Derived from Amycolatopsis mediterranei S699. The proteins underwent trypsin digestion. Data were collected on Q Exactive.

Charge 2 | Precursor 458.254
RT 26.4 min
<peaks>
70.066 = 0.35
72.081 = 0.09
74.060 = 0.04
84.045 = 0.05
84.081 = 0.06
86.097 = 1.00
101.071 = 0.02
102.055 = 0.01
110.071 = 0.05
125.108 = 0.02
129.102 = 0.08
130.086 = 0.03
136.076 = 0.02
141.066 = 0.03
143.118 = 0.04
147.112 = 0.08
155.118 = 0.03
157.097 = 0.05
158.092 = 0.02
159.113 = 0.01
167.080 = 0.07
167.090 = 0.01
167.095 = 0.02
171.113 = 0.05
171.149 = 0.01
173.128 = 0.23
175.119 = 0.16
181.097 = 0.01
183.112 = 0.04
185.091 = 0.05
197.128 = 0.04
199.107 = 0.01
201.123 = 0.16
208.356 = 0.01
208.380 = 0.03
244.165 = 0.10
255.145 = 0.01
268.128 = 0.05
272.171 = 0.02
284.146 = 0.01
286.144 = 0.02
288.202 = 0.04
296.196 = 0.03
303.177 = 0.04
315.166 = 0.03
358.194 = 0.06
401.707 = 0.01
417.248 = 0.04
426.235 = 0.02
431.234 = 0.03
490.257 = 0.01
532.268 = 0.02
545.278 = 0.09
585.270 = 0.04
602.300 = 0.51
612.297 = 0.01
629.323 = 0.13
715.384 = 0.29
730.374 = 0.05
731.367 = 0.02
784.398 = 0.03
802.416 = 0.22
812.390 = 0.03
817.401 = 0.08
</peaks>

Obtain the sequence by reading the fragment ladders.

The neutral mass of the precursor (m/z 458.254, 2+) is 914.493 Da.

y series, C-terminal residue first, counted from water plus a proton (19.018):
y1 175.119: +156.101 = R
y2 303.177: +128.058 = Q
y3 431.234: +128.057 = Q
y4 545.278: +114.044 = N
y5 602.300: +57.022 = G
y6 715.384: +113.084 = L/I
y7 802.416: +87.032 = S
Difference between MH+ and the last y ion: 113.08 = L/I

Spectrum assigned to LSLGNQQR (calc. 914.493 Da). The mass differences alone cannot distinguish L from I.

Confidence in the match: 0.99
What each peak is: 86.097 = immonium L/I | 602.300 = y(5) | 715.384 = y(6) | 173.128 = a(2) | 802.416 = y(7) | 175.119 = y(1) | 201.123 = b(2) | 545.278 = y(4) | 358.194 = y(6)^2+ | 84.045 = immonium Q-17 | 171.113 = internal LG | 183.112 = b(2)-18 | 303.177 = y(2) | 585.270 = y(5)-17 | 143.118 = internal LG-28 | 296.196 = b(3)-18 | 431.234 = y(3) | 784.398 = y(7)-18 | 158.092 = y(1)-17 | 101.071 = immonium Q | 401.707 = y(7)^2+